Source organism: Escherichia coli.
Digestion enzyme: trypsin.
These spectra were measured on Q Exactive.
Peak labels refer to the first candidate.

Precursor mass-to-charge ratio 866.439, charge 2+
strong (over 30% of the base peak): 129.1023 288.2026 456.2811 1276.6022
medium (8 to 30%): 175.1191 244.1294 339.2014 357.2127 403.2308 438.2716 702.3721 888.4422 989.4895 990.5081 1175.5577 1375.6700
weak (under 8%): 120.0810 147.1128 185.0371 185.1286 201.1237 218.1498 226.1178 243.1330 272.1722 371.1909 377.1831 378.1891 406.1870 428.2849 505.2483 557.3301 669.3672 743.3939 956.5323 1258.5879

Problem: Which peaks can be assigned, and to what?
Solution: {"175.1191": "y1 +R", "288.2026": "y2 +L", "403.2308": "y3 +D", "702.3721": "y6 +AID", "888.4422": "y8 +GE", "989.4895": "y9 +T", "1175.5577": "y11 +GE", "1276.6022": "y12 +T", "1375.6700": "y13 +V", "357.2127": "b3 +LDK", "456.2811": "b4 +V", "557.3301": "b5 +T", "743.3939": "b7 +GE", "1258.5879": "y12-H2O", "339.2014": "b3-H2O", "438.2716": "b4-H2O", "201.1237": "a2", "428.2849": "a4", "185.1286": "int AI", "244.1294": "int DK", "371.1909": "int GEAI"}

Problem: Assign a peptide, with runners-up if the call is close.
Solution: LDKVTGETGEAIDDLR
Confidence: firm, 99%

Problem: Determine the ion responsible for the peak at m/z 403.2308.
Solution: The ion observed at m/z 403.2308 is y3. It represents the last 3 residues (DLR), charge 1+.